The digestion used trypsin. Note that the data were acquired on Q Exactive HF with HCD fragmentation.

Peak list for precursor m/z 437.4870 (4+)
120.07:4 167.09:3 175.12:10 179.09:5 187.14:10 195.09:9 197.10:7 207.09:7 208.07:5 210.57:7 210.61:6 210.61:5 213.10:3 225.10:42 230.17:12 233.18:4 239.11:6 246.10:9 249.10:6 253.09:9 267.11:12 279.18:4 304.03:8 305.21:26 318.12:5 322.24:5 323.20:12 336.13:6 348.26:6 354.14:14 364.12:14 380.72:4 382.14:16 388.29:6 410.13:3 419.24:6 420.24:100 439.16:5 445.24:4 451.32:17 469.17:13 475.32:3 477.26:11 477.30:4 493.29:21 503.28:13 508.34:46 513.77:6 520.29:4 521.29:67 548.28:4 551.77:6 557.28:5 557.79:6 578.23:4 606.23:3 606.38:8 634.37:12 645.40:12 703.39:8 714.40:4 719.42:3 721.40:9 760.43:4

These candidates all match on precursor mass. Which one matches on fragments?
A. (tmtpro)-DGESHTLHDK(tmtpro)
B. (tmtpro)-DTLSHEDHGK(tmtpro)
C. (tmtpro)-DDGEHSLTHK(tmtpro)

B, namely (tmtpro)-DTLSHEDHGK(tmtpro). Matched b and y ions: 4 for A, 14 for B and 2 for C.

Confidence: 99%
Peak identities: 451.32 (y1), 508.34 (y2), 645.40 (y3), 323.20 (y3²⁺), 760.43 (y4), 380.72 (y4²⁺), 445.24 (y5²⁺), 513.77 (y6²⁺), 557.28 (y7²⁺), 420.24 (b1), 521.29 (b2), 634.37 (b3), 721.40 (b4), 551.77 (b7²⁺), 548.28 (y7-H2O²⁺), 503.28 (b2-H2O), 703.39 (b4-H2O), 493.29 (a2), 606.38 (a3), 167.09 (int. HG-CO), 195.09 (int. HG), 197.10 (int. SH-CO), 207.09 (int. SH-H2O), 225.10 (int. SH), 239.11 (int. HE-CO), 249.10 (int. HE-H2O), 253.09 (int. DH), 267.11 (int. HE), 336.13 (int. SHE-H2O), 354.14 (int. SHE), 364.12 (int. HED-H2O), 382.14 (int. HED), 439.16 (int. EDHG), 469.17 (int. SHED), 305.21 (cleaved tag), 557.79 (y7²⁺ iso1)